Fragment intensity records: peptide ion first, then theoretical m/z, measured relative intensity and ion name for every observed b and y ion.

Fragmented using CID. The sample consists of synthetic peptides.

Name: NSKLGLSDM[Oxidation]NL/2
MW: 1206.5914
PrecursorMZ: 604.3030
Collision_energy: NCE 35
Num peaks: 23
202.082 5 b2
246.145 6 y2
330.177 8 b3
393.180 11 y3
408.217 2 b8++
443.261 20 b4
481.734 5 b9++
500.283 13 b5
503.766 3 y9++
508.207 16 y4
538.756 33 b10++
547.282 12 y10++
595.239 100 y5
613.367 29 b6
700.399 16 b7
708.323 12 y6
765.345 25 y7
815.426 13 b8
878.429 33 y8
962.461 12 b9
1006.524 17 y9
1076.504 2 b10
1093.556 1 y10

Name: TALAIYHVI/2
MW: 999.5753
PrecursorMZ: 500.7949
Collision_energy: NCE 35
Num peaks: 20
173.092 31 b2
231.170 13 y2
266.150 1 y4++
286.176 50 b3
322.692 1 y5++
357.213 53 b4
358.211 8 y6++
368.229 22 y3
414.753 70 y7++
435.248 72 b8++
450.271 5 y8++
470.297 70 b5
531.293 100 y4
633.361 9 b6
644.377 79 y5
715.414 78 y6
770.420 21 b7
828.498 75 y7
869.488 41 b8
899.535 2 y8

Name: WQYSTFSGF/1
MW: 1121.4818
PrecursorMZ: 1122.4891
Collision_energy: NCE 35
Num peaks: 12
315.145 4 b2
457.208 7 y4
478.208 22 b3
558.256 12 y5
565.241 11 b4
645.288 19 y6
666.288 16 b5
808.351 100 y7
813.357 68 b6
900.389 38 b7
936.410 4 y8
957.410 35 b8

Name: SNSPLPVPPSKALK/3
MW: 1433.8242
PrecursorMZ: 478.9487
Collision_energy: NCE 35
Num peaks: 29
147.113 1 y1
166.121 1 y3++
202.082 23 b2
230.168 1 y4++
260.197 1 y2
273.684 1 y5++
289.114 10 b3
322.211 1 y6++
331.234 1 y3
370.737 32 y7++
386.167 1 b4
420.271 1 y8++
459.329 3 y4
468.797 24 y9++
499.251 1 b5
525.340 6 y10++
546.361 1 y5
552.806 1 b11++
573.866 39 y11++
588.325 1 b12++
596.304 4 b6
617.382 100 y12++
643.414 7 y6
674.403 4 y13++
695.372 1 b7
740.466 6 y7
792.425 1 b8
889.478 1 b9
936.588 1 y9